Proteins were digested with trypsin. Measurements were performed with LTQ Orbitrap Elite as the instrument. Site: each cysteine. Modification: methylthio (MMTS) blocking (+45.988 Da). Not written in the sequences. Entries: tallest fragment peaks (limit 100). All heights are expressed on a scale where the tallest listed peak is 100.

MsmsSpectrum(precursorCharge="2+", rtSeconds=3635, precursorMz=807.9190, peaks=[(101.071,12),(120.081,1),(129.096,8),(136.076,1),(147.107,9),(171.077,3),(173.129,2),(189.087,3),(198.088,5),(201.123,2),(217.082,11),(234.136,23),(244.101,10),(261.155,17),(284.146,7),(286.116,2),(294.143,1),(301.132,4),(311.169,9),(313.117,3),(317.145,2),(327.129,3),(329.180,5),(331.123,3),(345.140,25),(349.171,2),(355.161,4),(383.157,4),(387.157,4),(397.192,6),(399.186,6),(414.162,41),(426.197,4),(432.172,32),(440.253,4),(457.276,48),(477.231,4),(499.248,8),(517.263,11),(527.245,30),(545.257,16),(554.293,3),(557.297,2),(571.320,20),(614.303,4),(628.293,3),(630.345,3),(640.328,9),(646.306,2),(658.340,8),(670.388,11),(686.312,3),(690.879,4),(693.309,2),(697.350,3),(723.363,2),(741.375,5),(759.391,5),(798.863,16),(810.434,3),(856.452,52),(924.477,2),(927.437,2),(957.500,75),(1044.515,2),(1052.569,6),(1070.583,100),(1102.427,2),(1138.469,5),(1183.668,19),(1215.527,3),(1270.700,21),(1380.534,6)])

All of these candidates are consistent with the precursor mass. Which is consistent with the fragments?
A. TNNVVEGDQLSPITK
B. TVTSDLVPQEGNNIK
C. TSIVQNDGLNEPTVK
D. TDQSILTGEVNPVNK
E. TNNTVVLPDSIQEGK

D - TDQSILTGEVNPVNK. For the b and y ions, the match counts are 0 for A, 1 for B, 1 for C, 16 for D and 0 for E.

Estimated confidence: 99%
Assignments: 261.155 y2 +NK; 457.276 y4 +PV; 571.320 y5 +N; 670.388 y6 +V; 856.452 y8 +GE; 957.500 y9 +T; 1070.583 y10 +L; 1183.668 y11 +I; 1270.700 y12 +S; 217.082 b2 +TD; 345.140 b3 +Q; 432.172 b4 +S; 545.257 b5 +I; 658.340 b6 +L; 759.391 b7 +T; 1044.515 b10 +GEV; 440.253 y4-NH3; 554.293 y5-NH3; 1052.569 y10-H2O; 690.879 y13-H2O 2+; 327.129 b3-H2O; 414.162 b4-H2O; 527.245 b5-H2O; 640.328 b6-H2O; 741.375 b7-H2O; 927.437 b9-H2O; 189.087 a2; 317.145 a3; 517.263 a5; 630.345 a6; 173.129 int(SI-CO); 201.123 int(SI); 311.169 int(VNP); 313.117 int(DQS-H2O); 329.180 int(QSI); 331.123 int(DQS); 101.071 imm Q